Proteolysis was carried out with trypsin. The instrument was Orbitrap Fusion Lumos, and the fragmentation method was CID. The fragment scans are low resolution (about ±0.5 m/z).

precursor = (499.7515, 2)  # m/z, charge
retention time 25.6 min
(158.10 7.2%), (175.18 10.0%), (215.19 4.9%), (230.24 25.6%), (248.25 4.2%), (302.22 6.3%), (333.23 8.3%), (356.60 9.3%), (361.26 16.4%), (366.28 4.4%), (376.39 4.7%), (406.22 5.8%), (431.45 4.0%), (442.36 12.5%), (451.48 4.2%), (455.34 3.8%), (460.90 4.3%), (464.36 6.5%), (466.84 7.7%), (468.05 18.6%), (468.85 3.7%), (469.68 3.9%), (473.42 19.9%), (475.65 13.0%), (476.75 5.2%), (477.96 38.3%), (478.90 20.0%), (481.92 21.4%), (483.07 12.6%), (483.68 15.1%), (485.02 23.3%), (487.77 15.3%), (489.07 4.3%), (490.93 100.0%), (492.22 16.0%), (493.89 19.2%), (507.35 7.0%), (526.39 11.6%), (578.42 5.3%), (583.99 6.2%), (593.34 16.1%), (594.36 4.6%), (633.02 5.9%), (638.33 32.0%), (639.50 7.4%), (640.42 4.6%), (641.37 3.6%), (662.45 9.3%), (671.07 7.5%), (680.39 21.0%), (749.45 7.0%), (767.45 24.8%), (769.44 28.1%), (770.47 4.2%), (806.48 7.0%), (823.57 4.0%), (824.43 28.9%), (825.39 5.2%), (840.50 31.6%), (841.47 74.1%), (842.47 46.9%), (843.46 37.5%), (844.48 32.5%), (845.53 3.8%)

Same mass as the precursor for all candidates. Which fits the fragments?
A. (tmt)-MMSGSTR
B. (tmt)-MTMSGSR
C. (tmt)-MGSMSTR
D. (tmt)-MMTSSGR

Result: D, (tmt)-MMTSSGR.

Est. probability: 0.99
Ion assignments: 490.93 = precursor-18^2 | 638.33 = y(6) | 824.43 = b(6) | 767.45 = b(5) | 680.39 = b(4) | 361.26 = b(1) | 593.34 = b(3) | 492.22 = b(2) | 175.18 = y(1) | 662.45 = b(4)-18 | 333.23 = a(1) | 639.50 = y(6) iso1 | 158.10 = y(1)-17 | 749.45 = b(5)-18 | 507.35 = y(5) | 806.48 = b(6)-18 | 464.36 = a(2) | 302.22 = y(3)-17 | 406.22 = y(4) | 825.39 = b(6) iso1 | 215.19 = y(2)-17 | 594.36 = b(3) iso1